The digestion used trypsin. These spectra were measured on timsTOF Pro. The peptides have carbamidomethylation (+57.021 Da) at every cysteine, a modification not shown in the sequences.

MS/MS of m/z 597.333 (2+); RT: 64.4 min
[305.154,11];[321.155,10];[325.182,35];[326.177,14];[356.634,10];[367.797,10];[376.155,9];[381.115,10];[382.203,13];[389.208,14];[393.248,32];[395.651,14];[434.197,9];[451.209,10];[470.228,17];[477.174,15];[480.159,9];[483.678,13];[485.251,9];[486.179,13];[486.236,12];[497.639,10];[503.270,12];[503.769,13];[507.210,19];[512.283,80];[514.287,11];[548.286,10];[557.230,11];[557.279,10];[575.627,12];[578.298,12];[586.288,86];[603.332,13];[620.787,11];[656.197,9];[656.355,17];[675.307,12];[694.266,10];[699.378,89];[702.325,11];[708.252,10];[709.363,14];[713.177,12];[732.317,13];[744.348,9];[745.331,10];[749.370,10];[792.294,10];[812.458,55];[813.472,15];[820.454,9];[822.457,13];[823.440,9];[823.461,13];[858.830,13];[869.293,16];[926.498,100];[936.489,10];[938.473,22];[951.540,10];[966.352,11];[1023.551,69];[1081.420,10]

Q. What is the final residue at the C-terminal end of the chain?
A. R, arginine.

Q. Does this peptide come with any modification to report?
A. No, nothing to report.

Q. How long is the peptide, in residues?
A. 10 residues long.

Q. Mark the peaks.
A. y3 +FYR 485.251; y4 +T 586.288; y5 +L 699.378; y6 +L 812.458; y7 +N 926.498; y8 +P 1023.551; y8^2 512.283; b4 382.203; y2-17 321.155; y8-18^2 503.270; y8-17^2 503.769; LPN internal 325.182

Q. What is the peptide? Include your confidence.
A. GLPNLLTFYR, 99%

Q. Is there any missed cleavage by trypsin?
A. Missed cleavages: none.

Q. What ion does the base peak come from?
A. The ion y7 gives the peak at m/z 926.498; it corresponds to the last 7 residues (NLLTFYR), charge 1+.

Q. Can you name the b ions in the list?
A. b4.